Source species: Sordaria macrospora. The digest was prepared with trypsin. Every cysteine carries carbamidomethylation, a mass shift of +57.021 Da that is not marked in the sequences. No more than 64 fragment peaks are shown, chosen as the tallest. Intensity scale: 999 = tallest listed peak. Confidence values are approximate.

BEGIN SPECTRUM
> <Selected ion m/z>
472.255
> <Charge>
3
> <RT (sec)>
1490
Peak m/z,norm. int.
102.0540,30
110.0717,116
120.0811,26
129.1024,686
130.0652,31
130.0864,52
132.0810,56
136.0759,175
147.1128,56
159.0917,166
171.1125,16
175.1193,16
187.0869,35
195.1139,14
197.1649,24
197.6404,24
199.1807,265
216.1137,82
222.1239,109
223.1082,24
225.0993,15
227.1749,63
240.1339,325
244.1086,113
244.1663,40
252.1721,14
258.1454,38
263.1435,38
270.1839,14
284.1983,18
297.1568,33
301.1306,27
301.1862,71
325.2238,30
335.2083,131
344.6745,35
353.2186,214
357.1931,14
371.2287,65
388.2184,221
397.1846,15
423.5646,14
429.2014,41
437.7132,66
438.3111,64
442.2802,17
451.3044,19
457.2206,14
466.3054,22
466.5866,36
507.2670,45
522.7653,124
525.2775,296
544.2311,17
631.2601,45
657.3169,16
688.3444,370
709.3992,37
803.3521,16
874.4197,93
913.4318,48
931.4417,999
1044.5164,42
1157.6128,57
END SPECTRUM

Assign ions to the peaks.
147.1128,y1
244.1663,y2
301.1862,y3
388.2184,y4
525.2775,y5
263.1435,y5^2
688.3444,y6
344.6745,y6^2
874.4197,y7
437.7132,y7^2
931.4417,y8
1044.5164,y9
522.7653,y9^2
1157.6128,y10
258.1454,b2
371.2287,b3
129.1024,y1-18
130.0864,y1-17
507.2670,y5-18
429.2014,y7-17^2
913.4318,y8-18
457.2206,y8-18^2
240.1339,b2-18
353.2186,b3-18
466.3054,b4-18
709.3992,b6-18
102.0540,a1
171.1125,int IG
199.1807,int LI-28
216.1137,int GW-28
225.0993,int HS
227.1749,int LI
244.1086,int GW
284.1983,int LIG
301.1306,int YH
357.1931,int IGW
544.2311,int GWYH
110.0717,immonium H
136.0759,immonium Y
159.0917,immonium W

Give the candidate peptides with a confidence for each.
EKLIGWYHSGPK - very high